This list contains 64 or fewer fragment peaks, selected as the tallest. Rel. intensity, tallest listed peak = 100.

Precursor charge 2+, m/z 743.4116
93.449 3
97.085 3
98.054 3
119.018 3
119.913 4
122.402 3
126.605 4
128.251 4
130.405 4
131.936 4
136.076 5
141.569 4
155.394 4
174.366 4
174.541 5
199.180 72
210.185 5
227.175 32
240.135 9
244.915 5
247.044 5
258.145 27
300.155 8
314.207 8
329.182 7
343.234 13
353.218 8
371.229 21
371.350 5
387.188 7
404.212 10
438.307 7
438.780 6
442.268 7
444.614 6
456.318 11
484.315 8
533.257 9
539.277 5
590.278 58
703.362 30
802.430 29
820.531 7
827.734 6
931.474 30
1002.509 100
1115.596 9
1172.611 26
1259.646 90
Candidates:
  ILSGIAEVIGEQEK - 0.99
Formula: C65H112N16O23
Theoretical neutral mass: 1484.8086 Da
Taxon: Prevotella intermedia
Neutral mass: 1484.809 Da
Order not fixed by the main ion series: Q12-K14
Fragment matches:
93.449 3 ?
97.085 3 ?
98.054 3 ?
119.018 3 ?
119.913 4 ?
122.402 3 ?
126.605 4 ?
128.251 4 ?
130.405 4 ?
131.936 4 ?
136.076 5 ?
141.569 4 ?
155.394 4 ?
174.366 4 ?
174.541 5 ?
199.180 72 a2+
210.185 5 ?
227.175 32 b2+
240.135 9 ?
244.915 5 ?
247.044 5 ?
258.145 27 y2-H2O+
300.155 8 internal-AEV
314.207 8 b3+
329.182 7 internal-SGIA
343.234 13 a4+
353.218 8 b4-H2O+
371.229 21 b4+
371.350 5 ?
387.188 7 y3-NH3+
404.212 10 y3+
438.307 7 ?
438.780 6 ?
442.268 7 ?
444.614 6 ?
456.318 11 a5+
484.315 8 b5+
533.257 9 y4+
539.277 5 ?
590.278 58 y5+
703.362 30 y6+
802.430 29 y7+
820.531 7 ?
827.734 6 ?
931.474 30 y8+
1002.509 100 y9+
1115.596 9 y10+
1172.611 26 y11+
1259.646 90 y12+

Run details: Sampled organism(s): Prevotella intermedia ATCC 25611 = DSM 20706. Experimental condition: strain: ATCC 25611. Proteolysis: trypsin. Analysis was carried out on Orbitrap Fusion Lumos.